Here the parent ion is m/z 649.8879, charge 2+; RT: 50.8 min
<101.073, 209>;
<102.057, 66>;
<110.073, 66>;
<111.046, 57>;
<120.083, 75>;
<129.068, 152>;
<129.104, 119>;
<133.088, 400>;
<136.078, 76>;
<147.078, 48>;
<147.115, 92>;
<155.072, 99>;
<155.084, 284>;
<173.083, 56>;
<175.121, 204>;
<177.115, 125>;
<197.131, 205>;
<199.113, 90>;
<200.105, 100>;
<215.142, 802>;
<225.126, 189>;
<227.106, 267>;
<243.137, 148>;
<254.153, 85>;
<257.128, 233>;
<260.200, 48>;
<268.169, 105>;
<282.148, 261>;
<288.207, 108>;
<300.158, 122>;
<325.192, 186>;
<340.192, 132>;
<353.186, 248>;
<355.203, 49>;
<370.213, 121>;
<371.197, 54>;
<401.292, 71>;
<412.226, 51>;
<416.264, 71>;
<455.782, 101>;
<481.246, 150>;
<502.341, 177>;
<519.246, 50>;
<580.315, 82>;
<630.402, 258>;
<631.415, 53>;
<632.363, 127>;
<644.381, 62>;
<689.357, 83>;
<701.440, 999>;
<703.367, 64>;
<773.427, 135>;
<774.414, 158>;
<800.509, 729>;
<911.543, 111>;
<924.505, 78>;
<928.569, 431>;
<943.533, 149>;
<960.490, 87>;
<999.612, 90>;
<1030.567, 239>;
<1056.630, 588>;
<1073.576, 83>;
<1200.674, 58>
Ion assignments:
* 175.121 = y1
* 288.207 = y2
* 401.292 = y3
* 502.341 = y4
* 630.402 = y5
* 701.440 = y6
* 800.509 = y7
* 928.569 = y8
* 999.612 = y9
* 1056.630 = y10
* 243.137 = b2
* 300.158 = b3
* 371.197 = b4
* 911.543 = y8-NH3
* 455.782 = y8-H2O^2
* 225.126 = b2-H2O
* 282.148 = b3-H2O
* 353.186 = b4-H2O
* 481.246 = b5-H2O
* 580.315 = b6-H2O
* 102.057 = a1
* 215.142 = a2
* 129.068 = int(GA)
* 200.105 = int(AQ)
* 257.128 = int(GAQ)
* 370.213 = int(IGAQ)
* 101.073 = Imm-Q
Sequence: EIGAQVAQTILR - 0.90
Modifications: none
Matched intensity: 62%
Bonds covered: 10 of 11
Species: Carnobacterium maltaromaticum
Neutral mass: 1297.761 Da

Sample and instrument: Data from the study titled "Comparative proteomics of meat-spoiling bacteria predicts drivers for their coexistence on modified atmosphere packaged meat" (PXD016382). Experimental condition: material: bacterial cells; medium: meat simulation medium; time: exponential growth phase. Enzyme: trypsin. These are HCD spectra acquired on Q Exactive HF-X.